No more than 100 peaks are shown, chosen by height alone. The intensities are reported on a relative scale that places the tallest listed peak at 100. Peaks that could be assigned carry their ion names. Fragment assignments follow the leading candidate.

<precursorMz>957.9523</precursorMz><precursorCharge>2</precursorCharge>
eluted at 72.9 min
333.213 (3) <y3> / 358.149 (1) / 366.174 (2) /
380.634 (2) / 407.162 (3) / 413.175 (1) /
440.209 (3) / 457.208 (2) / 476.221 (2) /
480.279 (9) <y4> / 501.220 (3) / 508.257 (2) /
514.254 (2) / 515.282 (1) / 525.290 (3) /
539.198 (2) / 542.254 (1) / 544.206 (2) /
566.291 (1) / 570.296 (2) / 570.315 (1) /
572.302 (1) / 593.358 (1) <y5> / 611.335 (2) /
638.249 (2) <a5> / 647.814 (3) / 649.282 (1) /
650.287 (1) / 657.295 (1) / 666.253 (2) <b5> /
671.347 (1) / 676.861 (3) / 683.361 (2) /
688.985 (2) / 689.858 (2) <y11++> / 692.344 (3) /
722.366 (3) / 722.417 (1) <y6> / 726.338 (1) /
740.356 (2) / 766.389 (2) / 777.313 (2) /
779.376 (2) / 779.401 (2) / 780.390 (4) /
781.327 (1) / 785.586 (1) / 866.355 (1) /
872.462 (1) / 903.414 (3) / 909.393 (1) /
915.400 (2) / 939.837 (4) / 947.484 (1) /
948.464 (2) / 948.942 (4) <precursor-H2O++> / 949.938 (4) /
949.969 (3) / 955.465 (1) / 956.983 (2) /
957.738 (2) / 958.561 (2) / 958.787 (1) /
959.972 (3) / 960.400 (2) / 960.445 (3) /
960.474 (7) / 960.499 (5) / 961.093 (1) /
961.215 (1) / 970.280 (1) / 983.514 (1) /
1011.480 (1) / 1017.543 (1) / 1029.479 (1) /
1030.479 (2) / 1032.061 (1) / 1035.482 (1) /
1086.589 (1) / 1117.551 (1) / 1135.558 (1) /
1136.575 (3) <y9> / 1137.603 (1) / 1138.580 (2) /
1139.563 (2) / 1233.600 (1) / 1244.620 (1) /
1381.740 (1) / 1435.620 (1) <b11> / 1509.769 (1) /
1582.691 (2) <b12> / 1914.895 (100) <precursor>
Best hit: EMFEELYNHELFVSK 90%
Formula: C88H127N19O27S; Cleavages seen: 7 of 14; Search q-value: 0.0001; Observed mass: 1913.890 Da; Stretches of unproven order: E1-E4, Y7-H9, V13-K15

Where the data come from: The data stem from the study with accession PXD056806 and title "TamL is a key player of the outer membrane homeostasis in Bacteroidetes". Species sampled: Flavobacterium johnsoniae. Conditions of this sample: medium: CYE medium. Digestion enzyme: trypsin. Source instrument: timsTOF Pro.